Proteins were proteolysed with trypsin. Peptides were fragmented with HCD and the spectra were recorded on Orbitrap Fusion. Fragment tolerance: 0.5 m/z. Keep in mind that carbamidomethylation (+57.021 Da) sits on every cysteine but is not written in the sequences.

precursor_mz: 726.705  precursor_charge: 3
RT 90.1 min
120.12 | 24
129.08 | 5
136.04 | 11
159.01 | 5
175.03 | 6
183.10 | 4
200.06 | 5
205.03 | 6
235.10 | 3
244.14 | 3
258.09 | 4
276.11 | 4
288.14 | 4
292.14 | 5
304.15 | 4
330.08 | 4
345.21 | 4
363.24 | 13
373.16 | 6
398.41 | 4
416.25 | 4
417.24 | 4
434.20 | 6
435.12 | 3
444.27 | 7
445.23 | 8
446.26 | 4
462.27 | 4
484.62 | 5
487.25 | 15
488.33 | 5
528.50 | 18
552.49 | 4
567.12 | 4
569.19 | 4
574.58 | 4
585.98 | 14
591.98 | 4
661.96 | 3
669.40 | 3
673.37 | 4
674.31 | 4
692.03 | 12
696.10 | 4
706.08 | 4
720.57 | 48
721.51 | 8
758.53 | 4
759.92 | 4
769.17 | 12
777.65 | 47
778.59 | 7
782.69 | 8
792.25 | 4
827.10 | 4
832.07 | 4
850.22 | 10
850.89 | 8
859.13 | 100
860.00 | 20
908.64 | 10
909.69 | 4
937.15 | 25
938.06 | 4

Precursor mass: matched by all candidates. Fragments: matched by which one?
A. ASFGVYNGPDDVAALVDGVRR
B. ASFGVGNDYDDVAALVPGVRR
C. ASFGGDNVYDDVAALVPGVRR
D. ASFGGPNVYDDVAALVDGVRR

A. Matched ions (b and y): 14 for A, 11 for B, 9 for C and 9 for D.

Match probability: 0.99
Peak annotations: y16^2 859.13, y14^2 720.57, y15^2 777.65, y18^2 937.15, immonium F 120.12, y10^2 528.50, y4 487.25, y11^2 585.98, b4 363.24, y13^2 692.03, immonium Y 136.04, y16-18^2 or y16-17^2 850.22, y17^2 908.64, b5-18 444.27, y1 175.03, b2 159.01, y4 M+1 488.33, b4-18 345.21, b5 462.27, b3-18 288.14